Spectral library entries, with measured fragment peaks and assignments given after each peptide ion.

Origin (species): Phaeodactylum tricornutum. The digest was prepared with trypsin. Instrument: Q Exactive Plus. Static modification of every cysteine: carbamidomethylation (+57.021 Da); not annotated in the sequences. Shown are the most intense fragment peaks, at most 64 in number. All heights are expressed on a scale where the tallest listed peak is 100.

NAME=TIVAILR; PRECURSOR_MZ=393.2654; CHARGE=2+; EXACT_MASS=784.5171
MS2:
56.050 (1.1)
69.070 (1.1)
70.066 (10.3)
72.081 (13.0) immonium V
74.060 (5.4) a1
84.045 (5.2)
84.081 (4.0)
86.097 (44.5) immonium L/I
99.484 (1.1)
101.071 (10.5)
102.055 (2.1)
110.071 (1.7)
112.087 (1.3) immonium R-NH3
115.086 (1.5)
120.081 (5.0)
129.065 (1.1)
129.102 (3.8)
130.086 (1.2)
136.075 (3.4)
142.122 (3.8)
143.117 (7.1) internal VA-CO
147.112 (2.3)
156.112 (1.4)
157.133 (1.5) internal AI-CO
158.092 (2.2) y1-NH3
159.091 (2.0)
169.133 (3.2)
170.060 (1.7)
171.112 (4.1) internal VA
175.118 (16.1) y1
185.128 (1.6) internal AI
185.164 (1.7)
187.143 (100.0) a2
197.128 (2.1) b2-H2O
199.179 (2.8) internal IL-CO
215.138 (18.0) b2
227.174 (2.0) internal IL
271.175 (7.3) y2-NH3
284.195 (4.9) internal IVA
288.202 (2.5) y2
331.207 (1.1)
384.259 (2.2) p-H2O²⁺
401.285 (5.3) y3
472.322 (18.7) y4
554.365 (1.2) y5-NH3
571.389 (46.9) y5
END
Estimated probability: 99%

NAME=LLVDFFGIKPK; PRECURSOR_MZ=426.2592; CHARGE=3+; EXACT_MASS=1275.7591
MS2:
89.001 (1.1)
120.081 (100.0) immonium F
129.102 (68.3) y1-H2O
129.112 (1.7)
130.086 (3.9) y1-NH3
143.117 (4.9)
147.112 (7.2) y1
158.092 (1.2)
169.096 (8.3)
173.127 (1.3)
175.118 (2.9)
185.164 (23.1) internal LV-CO
187.107 (12.0) internal VD-CO
199.180 (58.7) a2
203.127 (1.2)
205.097 (1.6) internal FG
213.159 (7.3) internal LV
215.102 (17.2) internal VD
225.159 (3.4)
226.154 (12.0) y2-H2O
227.175 (16.0) b2
235.107 (21.2) internal DF-CO
242.185 (3.5) internal IK
244.165 (32.7) y2
263.102 (8.7) internal DF
267.148 (10.2) internal FF-CO
295.142 (5.5) internal FF
299.207 (1.3) internal GIK
318.180 (2.8) internal FGI
320.124 (1.2)
328.185 (7.0) internal LVD
341.187 (1.2)
345.218 (4.9) y6²⁺
352.163 (8.2) internal FFG
353.162 (1.1)
354.247 (2.8) y3-H2O
362.169 (6.0) internal VDF
372.259 (15.3) y3
376.184 (1.2)
380.157 (3.1)
381.165 (1.2)
410.167 (3.3) internal DFF
417.708 (1.0)
418.751 (1.6) y7²⁺
437.253 (4.2)
446.273 (1.2) internal FGIK
465.246 (1.3) internal FFGI
467.190 (14.9) internal DFFG
476.267 (2.4) y8²⁺
485.341 (1.1) y4
514.370 (1.3)
542.364 (27.7) y5
552.280 (2.4)
580.275 (2.8)
689.431 (20.3) y6
836.500 (9.0) y7
951.530 (11.7) y8
952.518 (6.2)
END
Estimated probability: 99%

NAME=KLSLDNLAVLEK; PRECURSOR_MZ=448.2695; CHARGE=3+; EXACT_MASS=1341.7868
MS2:
101.071 (11.7)
102.055 (11.0) immonium E
120.080 (35.5)
129.102 (100.0) y1-H2O
130.086 (35.7) y1-NH3
136.075 (14.1)
143.117 (35.4) internal AV-CO
147.112 (82.6) y1
149.022 (28.7)
155.117 (8.0)
157.132 (7.6) internal LA-CO
159.091 (14.1)
167.092 (33.0)
169.061 (12.6)
171.112 (31.1) internal AV
173.127 (22.3) internal LS-CO
175.118 (26.0)
183.112 (16.7) internal LS-H2O
185.127 (8.0) internal LA
185.164 (32.0) internal VL-CO
197.164 (9.9)
200.138 (7.8)
201.122 (18.4) internal LS
213.158 (28.7) internal VL
215.138 (19.7) internal LE-CO
230.076 (13.9) internal DN
240.133 (24.4)
242.184 (14.5) b2
243.132 (22.5) internal LE
258.143 (82.5) y2-H2O
276.154 (73.4) y2
284.195 (26.3) internal LAV
288.201 (9.9)
298.138 (9.2)
329.215 (13.3) b3
343.159 (7.9) internal LDN
360.026 (8.1)
361.024 (12.6)
362.024 (26.1)
370.219 (12.5)
389.237 (93.1) y3
413.238 (25.4) internal AVLE
422.242 (31.9)
430.191 (14.2) internal SLDN
435.269 (13.8)
442.299 (21.7) b4
488.305 (88.5) y4
515.282 (9.0)
539.314 (10.8) b5-H2O
543.271 (8.9)
543.792 (21.7)
548.351 (9.1)
557.326 (38.5) b5
559.343 (92.6) y5
626.346 (12.5)
636.328 (13.4)
649.400 (32.9)
653.355 (13.8) b6-H2O
654.342 (44.9) b6-NH3
671.368 (72.2) b6
767.428 (7.9) b7-NH3
784.451 (17.3) b7
838.458 (9.0) b8-NH3
843.477 (10.7)
END
Estimated probability: 99%

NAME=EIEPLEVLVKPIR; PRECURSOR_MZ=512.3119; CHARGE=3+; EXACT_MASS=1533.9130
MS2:
110.071 (5.7)
120.081 (16.6)
129.065 (23.8)
129.102 (32.3)
130.050 (4.3)
136.075 (7.1)
143.117 (4.9)
147.112 (3.6)
157.133 (10.3)
169.097 (5.0)
169.133 (3.7)
170.117 (5.4)
173.128 (4.2)
175.118 (23.4) y1
181.097 (13.4)
183.112 (4.6)
183.148 (53.9) internal PL-CO
185.128 (6.6)
185.164 (8.9) internal VL-CO
197.128 (95.4)
199.108 (5.8) internal EP-CO
201.122 (9.3) internal EV-CO
209.091 (12.0) internal EP-H2O
211.143 (36.3) internal PL
213.159 (7.6) internal VL
215.138 (100.0) a2
225.122 (21.0) b2-H2O
227.101 (6.2) internal EP
228.170 (4.2) internal VK
229.118 (8.4) internal EV
229.154 (21.7)
242.149 (7.4)
243.133 (44.8) b2
257.178 (3.6) y4²⁺
272.170 (36.4)
294.180 (8.8)
324.190 (4.0) internal LEV-H2O
340.185 (37.1) internal IEP
342.199 (16.5) internal LEV
363.254 (12.7) y6²⁺
368.226 (8.7) y3-NH3
379.207 (3.8)
385.254 (51.7) y3
388.587 (24.2) y10³⁺
411.259 (6.6)
412.787 (22.5) y7²⁺
423.220 (5.2)
439.254 (22.8) internal PLEV
451.217 (17.9) b4-H2O
468.303 (8.2) y8-H2O²⁺
477.308 (24.3) y8²⁺
524.342 (4.9)
533.850 (27.1) y9²⁺
550.287 (11.3)
552.338 (11.5) internal PLEVL
582.376 (36.5) y10²⁺
612.416 (55.0) y5
637.893 (12.5) y11-H2O²⁺
670.385 (5.9)
725.499 (69.9) y6
824.567 (43.8) y7
840.486 (8.2)
953.610 (44.1) y8
1066.694 (11.6) y9
END
Estimated probability: 99%